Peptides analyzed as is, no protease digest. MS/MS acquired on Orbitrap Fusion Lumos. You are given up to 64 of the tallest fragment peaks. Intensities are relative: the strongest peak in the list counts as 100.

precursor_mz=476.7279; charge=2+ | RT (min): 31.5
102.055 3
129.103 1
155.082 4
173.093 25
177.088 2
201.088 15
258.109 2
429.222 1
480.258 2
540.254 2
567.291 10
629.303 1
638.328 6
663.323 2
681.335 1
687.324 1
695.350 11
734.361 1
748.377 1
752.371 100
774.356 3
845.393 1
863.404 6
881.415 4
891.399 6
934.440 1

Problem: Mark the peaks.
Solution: {"177.088": "y2 +SA", "480.258": "y4 +RF", "567.291": "y5 +S", "638.328": "y6 +A", "695.350": "y7 +G", "752.371": "y8 +G", "881.415": "y9 +E", "201.088": "b2 +AE", "258.109": "b3 +G", "629.303": "b7", "863.404": "b9 +FS", "734.361": "y8-H2O", "845.393": "b9-H2O", "173.093": "a2", "102.055": "imm. E"}

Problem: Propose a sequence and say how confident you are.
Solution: AEGGASRFSA (almost certain)